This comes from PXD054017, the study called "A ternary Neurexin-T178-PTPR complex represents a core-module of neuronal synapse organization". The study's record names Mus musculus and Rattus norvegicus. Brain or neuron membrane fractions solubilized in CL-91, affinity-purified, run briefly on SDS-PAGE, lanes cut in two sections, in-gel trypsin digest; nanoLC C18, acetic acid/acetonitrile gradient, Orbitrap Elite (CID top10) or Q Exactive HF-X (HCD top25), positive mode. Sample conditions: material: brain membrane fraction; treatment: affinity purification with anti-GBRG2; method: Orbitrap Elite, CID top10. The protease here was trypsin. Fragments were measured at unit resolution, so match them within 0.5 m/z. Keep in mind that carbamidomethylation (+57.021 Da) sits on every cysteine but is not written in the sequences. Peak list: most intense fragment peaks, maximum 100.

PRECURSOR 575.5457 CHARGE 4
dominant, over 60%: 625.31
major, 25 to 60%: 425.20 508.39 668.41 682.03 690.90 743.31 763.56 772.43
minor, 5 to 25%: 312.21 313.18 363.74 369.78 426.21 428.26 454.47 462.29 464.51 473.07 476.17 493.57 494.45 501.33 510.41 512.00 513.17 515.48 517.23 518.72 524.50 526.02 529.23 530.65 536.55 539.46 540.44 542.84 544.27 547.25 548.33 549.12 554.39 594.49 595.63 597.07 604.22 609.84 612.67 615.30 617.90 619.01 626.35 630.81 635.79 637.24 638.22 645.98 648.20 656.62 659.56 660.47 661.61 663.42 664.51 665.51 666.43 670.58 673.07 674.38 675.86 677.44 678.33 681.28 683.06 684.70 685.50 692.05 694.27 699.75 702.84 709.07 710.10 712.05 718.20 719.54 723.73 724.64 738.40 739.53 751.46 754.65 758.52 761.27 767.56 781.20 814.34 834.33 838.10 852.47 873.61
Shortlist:
#1 (+27.99)-HLETELTKTESTYLAEIHR [0.75]
#2 HLET(+27.99)ELTKTESTYLAEIHR [0.10]
#3 something unlisted [0.15]
Neutral mass: 2298.154 Da
Fragment matches, assuming the first: 312.21 -> y2; 425.20 -> y3; 426.21 -> y3 13C; 517.23 -> y13+++; 554.39 -> y4; 609.84 -> y10++; 625.31 -> y5; 626.35 -> y5 13C; 638.22 -> b5; 660.47 -> y11++; 690.90 -> b12-H2O++; 724.64 -> y12++; 738.40 -> y6; 739.53 -> y6 13C; 751.46 -> b6; 772.43 -> b13-H2O++; 838.10 -> b14++; 852.47 -> b7; 873.61 -> b15++